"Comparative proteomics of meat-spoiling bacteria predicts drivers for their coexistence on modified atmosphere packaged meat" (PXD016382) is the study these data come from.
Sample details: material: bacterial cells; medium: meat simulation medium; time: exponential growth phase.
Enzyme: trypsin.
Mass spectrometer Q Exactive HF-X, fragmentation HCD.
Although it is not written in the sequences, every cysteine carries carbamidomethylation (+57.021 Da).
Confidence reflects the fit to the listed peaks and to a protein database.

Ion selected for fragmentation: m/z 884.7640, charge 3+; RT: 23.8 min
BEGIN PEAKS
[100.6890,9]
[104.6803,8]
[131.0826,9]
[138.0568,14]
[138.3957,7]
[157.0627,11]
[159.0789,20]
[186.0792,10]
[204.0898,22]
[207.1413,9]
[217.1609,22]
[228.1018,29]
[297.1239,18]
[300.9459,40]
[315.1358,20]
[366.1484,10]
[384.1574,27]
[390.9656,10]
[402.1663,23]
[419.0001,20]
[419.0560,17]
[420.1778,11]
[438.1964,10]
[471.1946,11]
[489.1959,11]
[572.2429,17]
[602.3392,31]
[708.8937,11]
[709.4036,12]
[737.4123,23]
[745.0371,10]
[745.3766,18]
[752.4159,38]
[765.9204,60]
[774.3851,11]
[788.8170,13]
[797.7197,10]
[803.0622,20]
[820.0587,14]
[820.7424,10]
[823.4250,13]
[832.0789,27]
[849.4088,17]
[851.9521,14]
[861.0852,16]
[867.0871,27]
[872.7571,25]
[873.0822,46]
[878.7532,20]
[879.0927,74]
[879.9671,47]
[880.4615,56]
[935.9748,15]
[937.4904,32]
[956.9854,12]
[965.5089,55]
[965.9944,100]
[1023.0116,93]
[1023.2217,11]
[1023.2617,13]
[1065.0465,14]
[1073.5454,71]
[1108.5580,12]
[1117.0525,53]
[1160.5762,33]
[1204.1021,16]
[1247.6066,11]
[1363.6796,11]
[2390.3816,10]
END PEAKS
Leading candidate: ASSSSSTNGNGGN[+0.9840]GGGRPPKEPATNPPR
ID confidence: 85%
Modified residues: deamidation on N13
Formula: C105H170N38O43
Error: +15.7 ppm
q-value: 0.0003
Source protein: Serine protease (CKN69_02795, A0A2R8A4C0)
Location: 53-80
Organism: Carnobacterium divergens
Observed mass: 2651.270 Da
Residues whose order the peaks leave open: G16-R17, P18-E21, P22-R28
Interpreted peaks:
131.0826,a2
159.0789,b2
228.1018,b3-H2O
315.1358,b4-H2O
402.1663,b5-H2O
420.1778,b5
489.1959,b6-H2O
602.3392,y11++
708.8937,y13++
737.4123,y14++
752.4159,y7
765.9204,y15++
803.0622,y25+++
823.4250,y16++
851.9521,y17++
861.0852,y27+++
878.7532,prec-H2O+++
879.0927,prec-NH3+++
880.4615,y18++
937.4904,y19++
956.9854,y20-H2O++
965.9944,y20++
1023.0116,y21++
1073.5454,y22++
1108.5580,y23-NH3++
1117.0525,y23++
1160.5762,y24++
1204.1021,y25++
1247.6066,y26++